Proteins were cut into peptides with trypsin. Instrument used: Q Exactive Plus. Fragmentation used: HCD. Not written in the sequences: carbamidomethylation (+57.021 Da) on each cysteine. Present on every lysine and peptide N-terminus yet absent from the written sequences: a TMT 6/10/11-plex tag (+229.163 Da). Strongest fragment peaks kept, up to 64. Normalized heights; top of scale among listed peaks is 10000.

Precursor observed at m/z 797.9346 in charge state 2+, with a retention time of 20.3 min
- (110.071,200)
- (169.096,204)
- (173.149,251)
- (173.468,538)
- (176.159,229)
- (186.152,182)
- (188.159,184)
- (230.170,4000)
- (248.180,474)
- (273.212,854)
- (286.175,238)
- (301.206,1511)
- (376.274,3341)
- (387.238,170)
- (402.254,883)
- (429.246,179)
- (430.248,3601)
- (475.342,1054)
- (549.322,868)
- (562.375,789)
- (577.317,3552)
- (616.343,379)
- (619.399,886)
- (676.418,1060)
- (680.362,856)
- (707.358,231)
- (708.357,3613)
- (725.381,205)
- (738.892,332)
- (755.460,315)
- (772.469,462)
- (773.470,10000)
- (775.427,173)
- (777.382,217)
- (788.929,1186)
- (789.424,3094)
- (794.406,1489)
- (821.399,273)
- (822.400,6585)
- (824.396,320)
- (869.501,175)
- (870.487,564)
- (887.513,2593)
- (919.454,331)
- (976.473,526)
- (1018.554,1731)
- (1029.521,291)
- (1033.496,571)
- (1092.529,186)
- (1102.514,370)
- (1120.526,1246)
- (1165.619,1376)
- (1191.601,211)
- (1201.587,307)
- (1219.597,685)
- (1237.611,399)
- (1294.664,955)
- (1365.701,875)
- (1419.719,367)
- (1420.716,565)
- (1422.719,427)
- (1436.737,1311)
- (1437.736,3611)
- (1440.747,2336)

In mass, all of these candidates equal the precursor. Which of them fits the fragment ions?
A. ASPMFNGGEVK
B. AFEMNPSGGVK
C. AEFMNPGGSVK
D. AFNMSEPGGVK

C, which is AEFMNPGGSVK. The counts of b and y ions that match are 7 for A, 15 for B, 21 for C and 6 for D.

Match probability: 99%
Explained peaks: y6 = 773.470; b5 = 822.400; cleaved tag = 230.170; b4 = 708.357; b2 = 430.248; b3 = 577.317; y1 = 376.274; prec-NH3^2 = 789.424; y7 = 887.513; y8 = 1018.554; b1 = 301.206; a5 = 794.406; y9 = 1165.619; b9 = 1120.526; prec-H2O^2 = 788.929; y5 = 676.418; y2 = 475.342; y10 = 1294.664; y4 = 619.399; a2 = 402.254; a3 = 549.322; a4 = 680.362; a1 = 273.212; y3 = 562.375; b10 = 1219.597; b8 = 1033.496; y7-NH3 = 870.487; b7 = 976.473; b9-H2O = 1102.514; b6 = 919.454; y6-H2O = 755.460; b10-H2O = 1201.587; a10 = 1191.601; a9 = 1092.529; y7-H2O = 869.501; y6^2 = 387.238